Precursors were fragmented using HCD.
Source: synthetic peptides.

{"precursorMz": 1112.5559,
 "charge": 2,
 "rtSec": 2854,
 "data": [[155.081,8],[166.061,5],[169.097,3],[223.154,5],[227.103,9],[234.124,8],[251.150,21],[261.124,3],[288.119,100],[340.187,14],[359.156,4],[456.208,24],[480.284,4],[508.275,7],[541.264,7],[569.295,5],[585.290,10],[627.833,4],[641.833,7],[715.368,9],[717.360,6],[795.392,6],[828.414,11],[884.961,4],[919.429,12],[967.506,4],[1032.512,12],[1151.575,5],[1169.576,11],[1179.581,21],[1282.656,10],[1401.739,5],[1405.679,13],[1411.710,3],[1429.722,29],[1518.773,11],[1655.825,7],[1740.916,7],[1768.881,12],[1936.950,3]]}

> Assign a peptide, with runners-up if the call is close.
LHPGPTNHLSDIFPELPAPGD
Reliability: very high
Alternatives: none

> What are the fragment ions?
[(155.081, "int(PG)"), (169.097, "int(PA)"), (223.154, "a2"), (227.103, "int(PE)"), (251.150, "b2"), (288.119, "y3"), (340.187, "int(PEL)"), (359.156, "y4"), (456.208, "y5"), (508.275, "int(PELPA)"), (569.295, "y6"), (585.290, "b11²⁺"), (641.833, "b12²⁺"), (715.368, "b13²⁺"), (717.360, "b7"), (795.392, "y8"), (828.414, "b15²⁺"), (884.961, "b16²⁺"), (967.506, "b9"), (1151.575, "b11-H2O"), (1169.576, "b11"), (1282.656, "b12"), (1411.710, "b13-H2O"), (1429.722, "b13"), (1655.825, "b15"), (1740.916, "a16"), (1768.881, "b16")]

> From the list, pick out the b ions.
b2, b7, b9, b11, b12, b13, b15 and b16.